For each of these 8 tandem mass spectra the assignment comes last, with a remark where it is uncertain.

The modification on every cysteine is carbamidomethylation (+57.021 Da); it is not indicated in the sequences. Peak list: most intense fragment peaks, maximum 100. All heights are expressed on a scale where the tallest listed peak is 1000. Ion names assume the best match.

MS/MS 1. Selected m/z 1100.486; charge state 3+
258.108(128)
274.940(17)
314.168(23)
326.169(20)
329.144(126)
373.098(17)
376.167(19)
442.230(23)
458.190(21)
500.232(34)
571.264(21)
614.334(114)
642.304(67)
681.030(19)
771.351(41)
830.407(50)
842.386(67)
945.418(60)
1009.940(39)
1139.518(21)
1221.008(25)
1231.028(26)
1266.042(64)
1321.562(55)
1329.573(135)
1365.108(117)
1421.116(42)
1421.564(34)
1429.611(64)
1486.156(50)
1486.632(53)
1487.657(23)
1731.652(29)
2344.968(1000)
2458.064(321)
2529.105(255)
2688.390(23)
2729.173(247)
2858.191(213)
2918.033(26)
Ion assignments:
  614.334 y5
  830.407 y7 +TD
  945.418 y16²⁺
  1009.940 y17²⁺ +E
  2344.968 y20 +PND
  2458.064 y21 +L
  2529.105 y22 +A
  1329.573 y23²⁺ +E
  2729.173 y24 +A
  1365.108 y24²⁺
  2858.191 y25 +E
  1429.611 y25²⁺
  1486.156 y26²⁺ +L
  258.108 b3 +DAA
  329.144 b4 +A
  442.230 b5 +L
  571.264 b6 +E
  642.304 b7 +A
  771.351 b8 +E
  842.386 b9 +A
  1221.008 y21-NH3²⁺
  1421.116 y25-NH3²⁺
Candidate sequences:
1. DAAALEAEALPNDESLEQDEQDDTDGERPR (confidence 90%)

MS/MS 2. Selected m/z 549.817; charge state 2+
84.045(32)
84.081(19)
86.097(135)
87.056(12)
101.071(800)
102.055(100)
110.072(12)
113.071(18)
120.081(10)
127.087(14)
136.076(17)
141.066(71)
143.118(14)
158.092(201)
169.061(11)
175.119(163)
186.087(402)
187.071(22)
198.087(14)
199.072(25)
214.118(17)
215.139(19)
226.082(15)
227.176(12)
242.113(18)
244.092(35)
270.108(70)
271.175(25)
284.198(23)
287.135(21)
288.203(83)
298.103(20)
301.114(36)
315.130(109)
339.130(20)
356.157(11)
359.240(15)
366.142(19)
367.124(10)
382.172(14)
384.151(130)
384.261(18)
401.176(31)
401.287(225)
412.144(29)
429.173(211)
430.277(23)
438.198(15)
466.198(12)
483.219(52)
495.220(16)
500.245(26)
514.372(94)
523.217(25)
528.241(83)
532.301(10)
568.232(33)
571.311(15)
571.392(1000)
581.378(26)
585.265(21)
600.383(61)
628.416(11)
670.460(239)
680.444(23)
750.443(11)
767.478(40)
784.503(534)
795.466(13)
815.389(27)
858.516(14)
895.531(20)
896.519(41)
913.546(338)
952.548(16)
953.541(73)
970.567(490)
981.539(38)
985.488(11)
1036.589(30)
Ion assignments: no ion series assigned
Candidate sequences: unassigned

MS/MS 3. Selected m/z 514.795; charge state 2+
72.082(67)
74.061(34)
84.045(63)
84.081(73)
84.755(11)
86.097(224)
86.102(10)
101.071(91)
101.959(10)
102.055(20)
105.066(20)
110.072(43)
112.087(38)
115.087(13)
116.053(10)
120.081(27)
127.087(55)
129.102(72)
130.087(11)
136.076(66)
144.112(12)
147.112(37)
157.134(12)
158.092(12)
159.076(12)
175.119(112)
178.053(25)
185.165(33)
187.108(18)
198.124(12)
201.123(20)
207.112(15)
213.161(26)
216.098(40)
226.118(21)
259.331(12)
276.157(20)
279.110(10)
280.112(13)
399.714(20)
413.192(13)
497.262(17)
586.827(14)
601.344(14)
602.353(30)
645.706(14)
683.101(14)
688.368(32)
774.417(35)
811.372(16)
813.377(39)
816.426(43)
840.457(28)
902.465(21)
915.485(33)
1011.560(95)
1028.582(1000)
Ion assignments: no ion series assigned
Candidate sequences: no peptide assigned

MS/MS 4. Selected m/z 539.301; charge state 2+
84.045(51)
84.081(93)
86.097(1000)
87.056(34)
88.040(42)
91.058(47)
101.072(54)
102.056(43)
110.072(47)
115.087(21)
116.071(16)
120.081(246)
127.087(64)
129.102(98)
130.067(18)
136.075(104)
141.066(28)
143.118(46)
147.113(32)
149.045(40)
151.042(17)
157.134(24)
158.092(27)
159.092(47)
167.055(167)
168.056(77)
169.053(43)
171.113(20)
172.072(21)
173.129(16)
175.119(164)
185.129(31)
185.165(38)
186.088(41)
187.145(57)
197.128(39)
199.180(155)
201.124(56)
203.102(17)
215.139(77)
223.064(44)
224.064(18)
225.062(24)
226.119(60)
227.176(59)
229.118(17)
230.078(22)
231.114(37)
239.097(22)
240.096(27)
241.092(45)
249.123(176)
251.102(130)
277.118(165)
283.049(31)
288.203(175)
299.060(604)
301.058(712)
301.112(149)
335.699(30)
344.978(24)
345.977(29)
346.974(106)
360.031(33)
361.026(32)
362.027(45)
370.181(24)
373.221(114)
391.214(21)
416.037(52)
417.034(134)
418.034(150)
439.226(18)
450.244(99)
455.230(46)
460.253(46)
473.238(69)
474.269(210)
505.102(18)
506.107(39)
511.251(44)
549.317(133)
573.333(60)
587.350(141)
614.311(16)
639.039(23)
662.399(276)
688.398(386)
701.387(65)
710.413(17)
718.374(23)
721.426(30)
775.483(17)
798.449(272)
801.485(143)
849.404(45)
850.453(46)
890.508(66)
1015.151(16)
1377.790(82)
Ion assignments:
  175.119 y1 +R
  373.221 y3 +PT
  474.269 y4 +T
  587.350 y5 +L
  688.398 y6 +T
  801.485 y7 +I
  277.118 b2 +EF
  158.092 y1-NH3
  335.699 y6-H2O²⁺
  473.238 b4-H2O
  102.056 a1
  249.123 a2
  84.045 imm(E-H2O)
  86.097 imm(L/I)
  120.081 imm(F)
Candidate sequences:
1. EFITLTPTR (confidence 95%)

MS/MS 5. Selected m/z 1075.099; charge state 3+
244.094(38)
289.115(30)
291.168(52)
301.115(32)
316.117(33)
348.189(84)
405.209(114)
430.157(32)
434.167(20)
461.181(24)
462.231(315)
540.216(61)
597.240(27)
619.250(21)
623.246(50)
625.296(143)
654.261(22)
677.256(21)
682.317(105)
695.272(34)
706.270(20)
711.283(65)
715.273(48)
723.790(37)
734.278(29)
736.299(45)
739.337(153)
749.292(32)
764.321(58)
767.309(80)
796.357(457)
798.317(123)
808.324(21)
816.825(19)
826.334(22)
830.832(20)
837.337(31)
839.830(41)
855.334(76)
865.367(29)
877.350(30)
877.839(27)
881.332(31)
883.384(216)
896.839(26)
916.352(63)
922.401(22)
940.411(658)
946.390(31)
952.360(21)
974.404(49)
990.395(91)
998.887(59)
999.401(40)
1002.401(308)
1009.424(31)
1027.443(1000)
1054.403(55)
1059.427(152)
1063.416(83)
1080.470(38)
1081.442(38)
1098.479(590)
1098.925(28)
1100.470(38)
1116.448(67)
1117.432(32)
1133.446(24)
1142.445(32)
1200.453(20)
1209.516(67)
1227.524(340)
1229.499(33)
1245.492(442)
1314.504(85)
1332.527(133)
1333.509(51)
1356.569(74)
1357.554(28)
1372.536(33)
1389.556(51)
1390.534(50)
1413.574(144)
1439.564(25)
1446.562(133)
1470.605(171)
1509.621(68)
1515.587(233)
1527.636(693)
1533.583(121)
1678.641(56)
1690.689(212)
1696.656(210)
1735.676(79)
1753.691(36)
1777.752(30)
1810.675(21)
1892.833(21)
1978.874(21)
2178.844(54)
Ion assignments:
  291.168 y3 +SGK
  348.189 y4 +G
  405.209 y5 +G
  462.231 y6 +G
  625.296 y7 +Y
  682.317 y8 +G
  739.337 y9 +G
  796.357 y10 +G
  883.384 y11 +S
  940.411 y12 +G
  1027.443 y13 +S
  1098.479 y14 +A
  1227.524 y15 +E
  1356.569 y16 +E
  1413.574 y17 +G
  1470.605 y18 +G
  1527.636 y19 +G
  764.321 y19²⁺
  1690.689 y20 +Y
  1777.752 y21 +S
  946.390 y23²⁺ +GG
  540.216 b7
  597.240 b8 +G
  654.261 b9 +G
  711.283 b10 +G
  798.317 b11 +S
  855.334 b12 +G
  1002.401 b13 +F
  1059.427 b14 +G
  1116.448 b15 +G
  1245.492 b16 +E
  623.246 b16²⁺
  1332.527 b17 +S
  1389.556 b18 +G
  695.272 b18²⁺
  1446.562 b19 +G
  723.790 b19²⁺
  1533.583 b20 +S
  767.309 b20²⁺
  1696.656 b21 +Y
  1753.691 b22 +G
  877.350 b22²⁺
  998.887 b25²⁺ +GGE
  1063.416 b26²⁺ +E
  1098.925 b27²⁺ +A
  1142.445 b28²⁺ +S
  922.401 y12-H2O
  1009.424 y13-H2O
  1080.470 y14-H2O
  1081.442 y14-NH3
  1209.516 y15-H2O
  1509.621 y19-H2O
  837.337 b12-H2O
  1314.504 b17-H2O
  1515.587 b20-H2O
  1678.641 b21-H2O
  839.830 b21-H2O²⁺
  1735.676 b22-H2O
  896.839 b23-H2O²⁺
  1054.403 b26-H2O²⁺
  2178.844 b27-H2O
  1133.446 b28-H2O²⁺
  1372.536 b34-H2O²⁺
  974.404 a13
  244.094 internal GGE
  289.115 internal SGGS
  301.115 internal GGGE
Candidate sequences:
1. GGSGGSHGGGSGFGGESGGSYGGGEEASGSGGGYGGGSGK (confidence 99%)

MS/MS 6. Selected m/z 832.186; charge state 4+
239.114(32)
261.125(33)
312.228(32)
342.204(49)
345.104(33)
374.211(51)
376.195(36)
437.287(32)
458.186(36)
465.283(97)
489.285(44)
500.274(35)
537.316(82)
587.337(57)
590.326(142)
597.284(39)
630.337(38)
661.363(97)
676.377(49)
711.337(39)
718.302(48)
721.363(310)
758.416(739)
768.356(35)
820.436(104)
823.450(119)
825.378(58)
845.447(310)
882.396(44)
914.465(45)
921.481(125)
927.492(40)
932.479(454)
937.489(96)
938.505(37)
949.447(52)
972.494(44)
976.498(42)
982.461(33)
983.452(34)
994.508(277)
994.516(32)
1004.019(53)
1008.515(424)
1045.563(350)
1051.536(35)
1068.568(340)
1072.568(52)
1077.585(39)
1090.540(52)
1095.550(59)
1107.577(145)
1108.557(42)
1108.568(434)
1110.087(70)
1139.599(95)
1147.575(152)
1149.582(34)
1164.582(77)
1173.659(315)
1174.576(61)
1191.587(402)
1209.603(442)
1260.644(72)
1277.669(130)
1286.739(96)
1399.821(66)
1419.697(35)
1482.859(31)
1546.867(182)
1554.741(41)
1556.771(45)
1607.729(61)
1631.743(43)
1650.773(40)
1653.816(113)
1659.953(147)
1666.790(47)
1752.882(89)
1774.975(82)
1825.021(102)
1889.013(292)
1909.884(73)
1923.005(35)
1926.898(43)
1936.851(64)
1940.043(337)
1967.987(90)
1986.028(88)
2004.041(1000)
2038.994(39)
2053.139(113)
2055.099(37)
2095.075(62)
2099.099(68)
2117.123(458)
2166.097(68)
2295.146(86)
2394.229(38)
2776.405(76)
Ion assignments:
  376.195 y3 +NSR
  489.285 y4 +L
  590.326 y5 +T
  661.363 y6 +A
  758.416 y7 +P
  845.447 y8 +S
  932.479 y9 +S
  1045.563 y10 +L
  1173.659 y11 +K
  587.337 y11²⁺
  1286.739 y12 +I
  1399.821 y13 +L
  1546.867 y14 +M[+15.9949]
  1659.953 y15 +I
  1774.975 y16 +D
  1889.013 y17 +N
  630.337 y17³⁺
  2004.041 y18 +D
  2117.123 y19 +L
  465.283 b4
  676.377 b6 +PN
  823.450 b7 +F
  937.489 b8 +N
  994.508 b9 +G
  1108.557 b10 +N
  1209.603 b11 +T
  1666.790 b15
  1926.898 b17 +IM[+15.9949]
  2394.229 b21
  914.465 y9-H2O
  1482.859 y14-CH4SO
  1825.021 y17-CH4SO
  1940.043 y18-CH4SO
  1986.028 y18-H2O
  2053.139 y19-CH4SO
  2099.099 y19-H2O
  976.498 b9-H2O
  1090.540 b10-H2O
  1191.587 b11-H2O
  1419.697 b13-H2O
  825.378 b15-NH3²⁺
  1909.884 b17-NH3
  437.287 a4
  239.114 internal TH
  261.125 internal IM[+15.9949]
  345.104 internal DND
  374.211 internal IM[+15.9949]L
  458.186 internal LDND
Candidate sequences:
1. IITHPNFNGNTLDNDIM[+15.9949]LIKLSSPATLNSR (confidence 99%)

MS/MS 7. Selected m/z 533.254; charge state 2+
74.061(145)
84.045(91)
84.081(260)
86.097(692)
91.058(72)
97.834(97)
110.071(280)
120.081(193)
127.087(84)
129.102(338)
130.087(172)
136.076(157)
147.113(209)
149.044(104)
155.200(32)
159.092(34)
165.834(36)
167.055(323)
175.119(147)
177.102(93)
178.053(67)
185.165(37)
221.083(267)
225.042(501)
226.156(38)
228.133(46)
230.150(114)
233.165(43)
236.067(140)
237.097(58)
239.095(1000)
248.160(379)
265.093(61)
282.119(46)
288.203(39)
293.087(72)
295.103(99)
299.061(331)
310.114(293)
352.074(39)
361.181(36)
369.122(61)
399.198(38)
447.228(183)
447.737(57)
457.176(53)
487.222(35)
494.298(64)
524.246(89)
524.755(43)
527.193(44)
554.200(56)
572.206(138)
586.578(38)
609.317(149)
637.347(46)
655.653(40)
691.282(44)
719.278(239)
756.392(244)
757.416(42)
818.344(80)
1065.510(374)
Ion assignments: no ion series assigned
Candidate sequences: unassigned

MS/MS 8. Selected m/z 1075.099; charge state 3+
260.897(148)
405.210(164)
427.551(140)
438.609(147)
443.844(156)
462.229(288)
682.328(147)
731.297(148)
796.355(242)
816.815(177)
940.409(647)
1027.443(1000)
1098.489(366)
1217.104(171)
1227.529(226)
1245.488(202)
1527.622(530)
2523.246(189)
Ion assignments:
  405.210 y5
  462.229 y6 +G
  682.328 y8 +GY
  796.355 y10 +GG
  940.409 y12 +GS
  1027.443 y13 +S
  1098.489 y14 +A
  1227.529 y15 +E
  1527.622 y19
  1245.488 b16
Candidate sequences:
1. GGSGGSHGGGSGFGGESGGSYGGGEEASGSGGGYGGGSGK (confidence 90%)

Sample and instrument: Sample organism: Pseudomonas aeruginosa BWHPSA046. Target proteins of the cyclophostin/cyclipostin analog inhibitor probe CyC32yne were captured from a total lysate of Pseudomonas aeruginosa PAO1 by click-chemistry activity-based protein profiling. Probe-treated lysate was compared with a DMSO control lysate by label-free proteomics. The peptides result from digestion with trypsin. The instrument used was Q Exactive Plus. These are deconvoluted peaks, so an ion of higher charge, the precursor included, can appear at its 1+ m/z.